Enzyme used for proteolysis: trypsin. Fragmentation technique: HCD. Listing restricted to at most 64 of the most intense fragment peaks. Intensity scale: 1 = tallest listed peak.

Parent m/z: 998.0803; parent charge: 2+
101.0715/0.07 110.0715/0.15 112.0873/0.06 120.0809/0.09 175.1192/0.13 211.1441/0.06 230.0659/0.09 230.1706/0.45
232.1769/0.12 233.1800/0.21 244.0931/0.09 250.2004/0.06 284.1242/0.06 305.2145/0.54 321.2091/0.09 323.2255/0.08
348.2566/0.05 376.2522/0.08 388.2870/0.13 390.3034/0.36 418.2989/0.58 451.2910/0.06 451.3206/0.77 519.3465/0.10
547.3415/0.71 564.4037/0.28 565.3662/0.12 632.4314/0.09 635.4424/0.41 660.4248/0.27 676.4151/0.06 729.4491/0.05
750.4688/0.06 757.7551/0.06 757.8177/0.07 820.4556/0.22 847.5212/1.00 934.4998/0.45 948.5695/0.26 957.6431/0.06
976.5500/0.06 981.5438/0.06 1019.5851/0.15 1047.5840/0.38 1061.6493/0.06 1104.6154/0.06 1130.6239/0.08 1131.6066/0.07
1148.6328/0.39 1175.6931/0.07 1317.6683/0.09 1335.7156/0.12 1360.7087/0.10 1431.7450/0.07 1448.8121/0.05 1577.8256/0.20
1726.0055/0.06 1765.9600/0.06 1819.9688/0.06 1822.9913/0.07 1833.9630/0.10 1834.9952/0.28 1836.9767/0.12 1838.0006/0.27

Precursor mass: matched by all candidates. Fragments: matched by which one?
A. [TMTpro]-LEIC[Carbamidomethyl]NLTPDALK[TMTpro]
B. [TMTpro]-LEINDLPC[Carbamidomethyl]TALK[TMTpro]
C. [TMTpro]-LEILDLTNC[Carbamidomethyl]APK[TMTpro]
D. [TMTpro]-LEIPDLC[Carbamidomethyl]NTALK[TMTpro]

Answer: A
The number of matched b and y ions is 19 for A, 11 for B, 7 for C and 11 for D.

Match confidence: very strong, 99%
Assignments: 284.1242 is int. PDA, 305.2145 is tag ion, 390.3034 is a1, 418.2989 is b1, 451.3206 is y1, 519.3465 is a2, 547.3415 is b2, 564.4037 is y2, 632.4314 is a3, 635.4424 is y3, 660.4248 is b3, 750.4688 is y4, 820.4556 is b4, 847.5212 is y5, 934.4998 is b5, 948.5695 is y6, 1019.5851 is a6, 1047.5840 is b6, 1061.6493 is y7, 1130.6239 is b7-H2O, 1131.6066 is b7-NH3, 1148.6328 is b7, 1175.6931 is y8, 1335.7156 is y9, 1360.7087 is b9, 1431.7450 is b10, 1448.8121 is y10